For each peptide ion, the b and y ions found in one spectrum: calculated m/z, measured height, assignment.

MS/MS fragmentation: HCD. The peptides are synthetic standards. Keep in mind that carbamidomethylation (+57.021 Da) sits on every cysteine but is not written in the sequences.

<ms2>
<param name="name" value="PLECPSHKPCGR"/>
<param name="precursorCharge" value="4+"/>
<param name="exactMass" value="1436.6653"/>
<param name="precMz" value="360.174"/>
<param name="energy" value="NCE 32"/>
<mz>175.119 211.144 232.140 245.116 252.131 309.163 313.492 340.187 377.693 392.171 421.208 469.735 489.224 500.217 549.750 614.271 617.319 754.378 841.410 938.463</mz>
<h>651 1395 410 336 331 387 226 1274 1390 682 955 1381 10000 662 559 191 3010 736 709 559</h>
<annotation>"y1" "b2" "y2" "y4^2" "y6^3" "y5^2" "y8^3" "b3" "y6^2" "y3" "y7^2" "y8^2" "y4" "b4" "y9^2" "y10^2" "y5" "y6" "y7" "y8"</annotation>
</ms2>

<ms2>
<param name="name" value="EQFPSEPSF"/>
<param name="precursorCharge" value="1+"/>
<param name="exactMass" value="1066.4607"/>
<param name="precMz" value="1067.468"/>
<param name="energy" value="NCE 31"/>
<mz>258.108 350.171 405.177 663.298 718.304 810.367</mz>
<h>2334 9443 2610 10000 2913 2656</h>
<annotation>"b2" "y3" "b3" "y6" "b6" "y7"</annotation>
</ms2>

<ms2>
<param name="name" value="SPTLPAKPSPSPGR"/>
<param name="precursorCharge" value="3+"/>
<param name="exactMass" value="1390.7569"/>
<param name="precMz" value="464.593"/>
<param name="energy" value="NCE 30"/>
<mz>175.119 185.092 257.143 286.140 329.193 349.185 396.734 399.224 413.233 416.225 440.250 448.751 488.777 496.277 497.277 513.278 553.819 600.310 604.343 652.870 697.363 825.458 879.493 896.495 993.548</mz>
<h>285 1960 511 989 428 930 107 545 1276 315 58 296 279 57 10000 1571 2041 493 2251 224 4746 171 55 172 218</h>
<annotation>"y1" "b2" "y5^2" "b3" "y3" "y7^2" "b8^2" "b4" "y8^2" "y4" "b9^2" "y9^2" "b10^2" "b5" "y10^2" "y5" "y11^2" "y6" "y12^2" "y13^2" "y7" "y8" "b9" "y9" "y10"</annotation>
</ms2>

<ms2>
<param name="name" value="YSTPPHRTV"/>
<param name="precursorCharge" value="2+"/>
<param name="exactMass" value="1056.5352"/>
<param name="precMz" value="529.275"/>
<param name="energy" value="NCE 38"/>
<mz>110.071 118.086 219.134 251.103 256.651 305.177 353.703 375.235 404.227 512.294 609.347 706.399 807.447 894.479</mz>
<h>194 35 70 879 872 3125 4841 868 154 2367 10000 8511 1262 1804</h>
<annotation>"imm(H)" "y1" "y2" "b2" "y4^2" "y5^2" "y6^2" "y3" "y7^2" "y4" "y5" "y6" "y7" "y8"</annotation>
</ms2>

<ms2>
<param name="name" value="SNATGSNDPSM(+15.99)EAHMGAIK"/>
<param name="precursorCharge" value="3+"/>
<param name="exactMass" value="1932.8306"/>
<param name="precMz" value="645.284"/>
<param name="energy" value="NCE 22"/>
<mz>147.113 202.082 273.119 374.167 594.281 651.794 708.816 752.332 780.843 831.367 866.885 1187.555</mz>
<h>305 5010 2830 1599 1787 877 1008 1727 10000 8433 5713 511</h>
<annotation>"y1" "b2" "b3" "b4" "y11^2" "y12^2" "y13^2" "y14^2" "y15^2" "y16^2" "y17^2" "y11"</annotation>
</ms2>

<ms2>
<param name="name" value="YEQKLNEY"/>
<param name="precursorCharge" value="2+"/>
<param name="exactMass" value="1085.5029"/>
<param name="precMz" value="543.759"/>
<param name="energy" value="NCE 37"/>
<mz>182.081 275.137 293.113 311.124 388.701 421.172 425.167 538.251 549.267 662.351 666.346 776.394 794.404 905.436 923.447</mz>
<h>7705 88 10000 480 189 2196 630 300 561 1785 2368 2539 1052 958 757</h>
<annotation>"y1" "b4^2" "b2" "y2" "b6^2" "b3" "y3" "y4" "b4" "b5" "y5" "b6" "y6" "b7" "y7"</annotation>
</ms2>

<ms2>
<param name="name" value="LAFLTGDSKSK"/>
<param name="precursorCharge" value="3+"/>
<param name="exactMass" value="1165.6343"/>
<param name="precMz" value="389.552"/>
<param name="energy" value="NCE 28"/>
<mz>147.113 185.128 225.140 234.145 282.653 311.164 332.197 361.688 362.240 418.230 449.272 491.764 527.282 564.299 621.320 722.368 835.452</mz>
<h>477 2983 1102 572 160 321 1180 2174 161 2012 1383 2051 1748 801 3870 10000 2710</h>
<annotation>"y1" "b2" "y4^2" "y2" "y5^2" "y6^2" "b3" "y7^2" "y3" "y8^2" "y4" "y9^2" "y10^2" "y5" "y6" "y7" "y8"</annotation>
</ms2>

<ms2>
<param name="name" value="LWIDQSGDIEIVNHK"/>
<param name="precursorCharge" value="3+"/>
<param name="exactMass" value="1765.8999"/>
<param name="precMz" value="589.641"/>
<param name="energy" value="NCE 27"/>
<mz>147.113 284.172 300.171 305.687 370.208 398.215 413.255 426.751 484.264 497.283 512.775 528.282 556.291 610.367 620.320 656.340 677.833 734.376 739.410 743.372 827.415 852.494 915.421 967.521 1024.542 1028.505 1111.574 1157.547 1239.633 1354.660</mz>
<h>248 317 6328 187 184 906 278 321 98 1260 245 156 597 1283 1403 136 4868 10000 2023 65 1405 555 592 349 779 65 1024 113 98 177</h>
<annotation>"y1" "y2" "b2" "y5^2" "y6^2" "y3" "b3" "y7^2" "y8^2" "y4" "y9^2" "b4" "y10^2" "y5" "y11^2" "b5" "y12^2" "y13^2" "y6" "b6" "y14^2" "y7" "b8" "y8" "y9" "b9" "y10" "b10" "y11" "y12"</annotation>
</ms2>

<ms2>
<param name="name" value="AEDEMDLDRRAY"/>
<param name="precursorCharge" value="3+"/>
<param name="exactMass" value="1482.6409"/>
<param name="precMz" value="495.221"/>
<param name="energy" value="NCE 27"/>
<mz>182.081 201.087 253.118 283.164 316.114 340.677 397.219 409.219 445.157 454.733 520.253 565.320 584.774 616.272 642.288 706.809 793.432</mz>
<h>220 3037 41 1360 336 109 1611 66 37 768 1527 350 2119 55 10000 2220 10</h>
<annotation>"y1" "b2" "y2" "y4^2" "b3" "y5^2" "y6^2" "y3" "b4" "y7^2" "y8^2" "y4" "y9^2" "b10^2" "y10^2" "y11^2" "y6"</annotation>
</ms2>

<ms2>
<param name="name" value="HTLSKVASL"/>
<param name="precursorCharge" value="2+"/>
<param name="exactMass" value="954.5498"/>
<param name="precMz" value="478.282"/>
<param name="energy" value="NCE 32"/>
<mz>110.071 132.102 219.134 239.114 333.700 352.198 369.219 389.239 412.735 439.230 517.334 567.325 604.366 666.393 717.451 737.430 818.498 824.462</mz>
<h>10000 1216 3455 4021 464 467 1076 161 1487 668 507 1225 1024 720 1200 674 987 168</h>
<annotation>"imm(H)" "y1" "y2" "b2" "b6^2" "b3" "b7^2" "y4" "b8^2" "b4" "y5" "b5" "y6" "b6" "y7" "b7" "y8" "b8"</annotation>
</ms2>

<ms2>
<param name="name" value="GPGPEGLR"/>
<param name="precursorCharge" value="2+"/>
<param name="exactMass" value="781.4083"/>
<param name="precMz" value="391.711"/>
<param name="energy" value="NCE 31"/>
<mz>155.081 175.119 212.103 286.164 288.203 314.674 345.224 363.201 474.267 571.320 628.341</mz>
<h>5015 1978 883 2888 316 644 1492 3098 1418 3303 10000</h>
<annotation>"b2" "y1" "b3" "y5^2" "y2" "y6^2" "y3" "y7^2" "y4" "y5" "y6"</annotation>
</ms2>